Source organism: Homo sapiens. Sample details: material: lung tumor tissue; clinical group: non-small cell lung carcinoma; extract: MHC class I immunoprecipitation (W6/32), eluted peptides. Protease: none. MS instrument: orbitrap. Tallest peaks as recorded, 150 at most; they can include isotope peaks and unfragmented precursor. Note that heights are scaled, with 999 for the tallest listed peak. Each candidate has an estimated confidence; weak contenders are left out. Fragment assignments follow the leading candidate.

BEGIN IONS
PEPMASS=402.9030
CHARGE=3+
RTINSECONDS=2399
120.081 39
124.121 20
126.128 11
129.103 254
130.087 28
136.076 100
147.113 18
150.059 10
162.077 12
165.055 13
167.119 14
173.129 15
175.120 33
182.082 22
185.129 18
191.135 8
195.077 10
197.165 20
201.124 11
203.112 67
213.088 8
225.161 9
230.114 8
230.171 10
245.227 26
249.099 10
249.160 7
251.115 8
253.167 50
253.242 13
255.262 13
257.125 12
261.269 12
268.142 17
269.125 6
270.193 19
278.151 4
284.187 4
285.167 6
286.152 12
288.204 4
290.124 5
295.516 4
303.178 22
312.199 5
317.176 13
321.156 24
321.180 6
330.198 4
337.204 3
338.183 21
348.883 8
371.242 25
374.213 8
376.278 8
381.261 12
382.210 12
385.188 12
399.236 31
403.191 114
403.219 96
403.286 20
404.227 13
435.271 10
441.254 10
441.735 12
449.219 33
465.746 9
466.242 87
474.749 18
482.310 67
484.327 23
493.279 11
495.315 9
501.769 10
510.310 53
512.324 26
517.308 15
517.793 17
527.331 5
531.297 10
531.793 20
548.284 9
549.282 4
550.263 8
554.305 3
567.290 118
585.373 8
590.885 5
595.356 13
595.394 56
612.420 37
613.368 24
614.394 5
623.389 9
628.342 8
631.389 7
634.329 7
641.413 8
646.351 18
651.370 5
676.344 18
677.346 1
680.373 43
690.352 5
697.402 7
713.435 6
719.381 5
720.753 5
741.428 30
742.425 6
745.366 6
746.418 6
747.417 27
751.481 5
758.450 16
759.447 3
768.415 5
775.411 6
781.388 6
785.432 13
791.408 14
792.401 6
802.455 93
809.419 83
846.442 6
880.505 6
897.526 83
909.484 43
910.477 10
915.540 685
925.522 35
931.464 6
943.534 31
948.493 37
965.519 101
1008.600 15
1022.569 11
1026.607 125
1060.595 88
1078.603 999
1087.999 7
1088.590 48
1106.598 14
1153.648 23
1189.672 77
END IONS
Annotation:
  182.082 y1
  338.183 y2
  466.242 y3
  567.290 y4
  680.373 y5
  809.419 y6
  965.519 y7
  1078.603 y8
  527.331 b4
  321.156 y2-NH3
  449.219 y3-NH3
  549.282 y4-H2O
  550.263 y4-NH3
  791.408 y6-H2O
  948.493 y7-NH3
  474.749 y7-NH3(2+)
  1060.595 y8-H2O
  531.297 y8-NH3(2+)
  225.161 b2-NH3
  381.261 b3-NH3
  191.135 b3-NH3(2+)
  510.310 b4-NH3
  623.389 b5-NH3
  312.199 b5-NH3(2+)
  1008.600 b8-NH3
  230.114 internal TQ
  268.142 internal RE-H2O
  270.193 internal LR
  285.167 internal QR
  286.152 internal RE
  399.236 internal LRE
  512.324 internal LREL
  136.076 imm. Y
Best match: KLRELTQRY - 99%
Molecular formula: C53H91N17O15
Calculated mass: 1205.6881 Da
Error: -0.7 ppm
Backbone bonds with an ion: 8 of 8
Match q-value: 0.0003
Taxon: Homo sapiens
Measured neutral mass: 1205.687 Da
Order taken from the database: none